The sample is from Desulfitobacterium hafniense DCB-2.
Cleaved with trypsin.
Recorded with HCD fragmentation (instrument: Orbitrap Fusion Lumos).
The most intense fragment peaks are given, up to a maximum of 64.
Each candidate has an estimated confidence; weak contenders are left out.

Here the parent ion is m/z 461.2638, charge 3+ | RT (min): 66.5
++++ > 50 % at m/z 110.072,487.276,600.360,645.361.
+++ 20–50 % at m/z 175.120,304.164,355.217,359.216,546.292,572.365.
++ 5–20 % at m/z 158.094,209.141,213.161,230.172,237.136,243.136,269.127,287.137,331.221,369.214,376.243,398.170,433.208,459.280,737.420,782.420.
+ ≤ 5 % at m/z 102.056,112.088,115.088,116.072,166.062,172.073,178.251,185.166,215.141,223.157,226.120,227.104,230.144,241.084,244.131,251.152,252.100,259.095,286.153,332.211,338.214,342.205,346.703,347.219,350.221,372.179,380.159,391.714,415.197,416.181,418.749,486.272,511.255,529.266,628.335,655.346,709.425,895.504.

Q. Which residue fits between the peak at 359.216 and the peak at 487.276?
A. Gap 128.060: glutamine (Q), residue mass 128.059.

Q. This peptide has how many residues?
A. 9 residues.

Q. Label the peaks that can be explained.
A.
175.120  y1 +R
304.164  y2 +E
433.208  y3 +E
546.292  y4 +L
645.361  y5 +V
782.420  y6 +H
391.714  y6^2+
895.504  y7 +L
359.216  b1 +(tmt)-E
487.276  b2 +Q
600.360  b3 +L
737.420  b4 +H
369.214  b4^2+
418.749  b5^2+ +V
158.094  y1-NH3
286.153  y2-H2O
287.137  y2-NH3
415.197  y3-H2O
416.181  y3-NH3
529.266  y4-NH3
628.335  y5-NH3
331.221  a1
459.280  a2
572.365  a3
709.425  a4
185.166  int(VL-CO)
209.141  int(HV-CO)
213.161  int(VL)
215.141  int(LE-CO)
223.157  int(LH-CO)
237.136  int(HV)
241.084  int(EE-H2O)
243.136  int(LE)
251.152  int(LH)
259.095  int(EE)
342.205  int(VLE)
350.221  int(LHV)
372.179  int(LEE)
102.056  Imm-E
110.072  Imm-H
112.088  Imm-R-NH3
230.172  cleaved tag

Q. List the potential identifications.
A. (tmt)-EQLHVLEER
Conf.: secure, 99%

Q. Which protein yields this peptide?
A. ABC transporter related (Dhaf_2470, B8FU84), residues 97 to 105.

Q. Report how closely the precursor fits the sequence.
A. With a calculated m/z of 461.2594, the error comes to +9.5 ppm.